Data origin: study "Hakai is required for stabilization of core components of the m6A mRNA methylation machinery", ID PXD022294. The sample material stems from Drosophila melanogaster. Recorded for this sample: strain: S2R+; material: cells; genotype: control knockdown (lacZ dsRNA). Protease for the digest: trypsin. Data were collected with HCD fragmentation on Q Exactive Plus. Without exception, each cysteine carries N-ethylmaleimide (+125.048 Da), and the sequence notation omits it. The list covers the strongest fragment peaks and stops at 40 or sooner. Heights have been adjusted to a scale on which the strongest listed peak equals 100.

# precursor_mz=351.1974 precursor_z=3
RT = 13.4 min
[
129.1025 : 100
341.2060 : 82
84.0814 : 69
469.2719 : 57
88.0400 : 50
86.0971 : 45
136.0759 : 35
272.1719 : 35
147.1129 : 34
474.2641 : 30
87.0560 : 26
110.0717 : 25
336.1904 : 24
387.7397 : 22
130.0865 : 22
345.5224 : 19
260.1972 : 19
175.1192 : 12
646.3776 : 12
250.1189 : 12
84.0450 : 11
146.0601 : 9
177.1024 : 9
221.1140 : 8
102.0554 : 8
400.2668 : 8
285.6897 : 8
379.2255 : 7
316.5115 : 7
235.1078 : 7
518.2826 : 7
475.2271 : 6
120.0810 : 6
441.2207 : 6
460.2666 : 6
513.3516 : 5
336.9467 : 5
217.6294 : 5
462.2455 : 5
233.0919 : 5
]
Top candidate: NYKKEELK
Estimated confidence: very strong
Also possible: none
Molecular formula: C47H78N12O15
Theoretical neutral mass: 1050.5710 Da
Share of listed intensity explained: 59%
Precursor neutral mass: 1050.570 Da
Order taken from the database: none
Fragment annotation: 147.1129: y1+ | 260.1972: y2+ | 518.2826: y4+ | 646.3776: y5+ | 387.7397: y6++ | 469.2719: y7++ | 129.1025: y1-H2O+ | 130.0865: y1-NH3+ | 379.2255: y6-NH3++ | 460.2666: y7-H2O++ | 87.0560: a1+ | 250.1189: a2+ | 345.5224: p-NH3+++ | 84.0450: imm(E-H2O) | 84.0814: imm(K-NH3) | 86.0971: imm(L/I) | 102.0554: imm(E) | 136.0759: imm(Y)